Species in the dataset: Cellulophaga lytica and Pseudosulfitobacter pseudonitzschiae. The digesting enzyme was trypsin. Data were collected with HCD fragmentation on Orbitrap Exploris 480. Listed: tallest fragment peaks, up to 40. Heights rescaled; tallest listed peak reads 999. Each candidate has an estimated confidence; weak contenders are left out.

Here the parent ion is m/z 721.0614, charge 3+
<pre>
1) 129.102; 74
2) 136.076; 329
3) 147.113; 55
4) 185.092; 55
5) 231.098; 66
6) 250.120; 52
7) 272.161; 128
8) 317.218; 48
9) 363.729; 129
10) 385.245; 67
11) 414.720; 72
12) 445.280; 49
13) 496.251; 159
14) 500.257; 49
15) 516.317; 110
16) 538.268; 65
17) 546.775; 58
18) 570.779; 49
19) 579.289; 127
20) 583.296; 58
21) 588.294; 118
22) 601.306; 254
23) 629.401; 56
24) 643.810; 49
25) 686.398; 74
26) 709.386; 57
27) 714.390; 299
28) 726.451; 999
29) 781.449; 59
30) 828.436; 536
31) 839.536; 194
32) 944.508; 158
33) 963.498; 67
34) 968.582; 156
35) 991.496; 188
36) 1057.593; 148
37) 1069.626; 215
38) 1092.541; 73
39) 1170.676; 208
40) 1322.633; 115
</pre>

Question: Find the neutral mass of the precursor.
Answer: Taking the proton mass 1.00728 off the m/z and then multiplying by 3 gives 2160.162 Da.

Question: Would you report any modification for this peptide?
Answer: None to report.

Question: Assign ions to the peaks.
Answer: 147.113 (y_1 +K) | 317.218 (y_3 +GI) | 445.280 (y_4 +Q) | 516.317 (y_5 +A) | 629.401 (y_6 +L) | 726.451 (y_7 +P) | 363.729 (y_7²⁺) | 839.536 (y_8 +L) | 968.582 (y_9 +E) | 1069.626 (y_10 +T) | 1170.676 (y_11 +T) | 500.257 (b_4) | 601.306 (b_5 +T) | 714.390 (b_6 +I) | 828.436 (b_7 +N) | 414.720 (b_7²⁺) | 991.496 (b_8 +Y) | 496.251 (b_8²⁺) | 1092.541 (b_9 +T) | 546.775 (b_9²⁺) | 1322.633 (b_11 +TE) | 129.102 (y_1-H2O) | 583.296 (b_5-H2O) | 538.268 (b_9-NH3²⁺) | 588.294 (b_10-H2O²⁺) | 686.398 (a_6) | 963.498 (a_8) | 231.098 (internal TE) | 136.076 (Imm-Y)

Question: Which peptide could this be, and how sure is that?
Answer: RQTNTINYTTELPLAQGIK
Confidence: confident

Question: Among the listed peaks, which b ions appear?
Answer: b4, b5, b6, b7, b8, b9 and b11.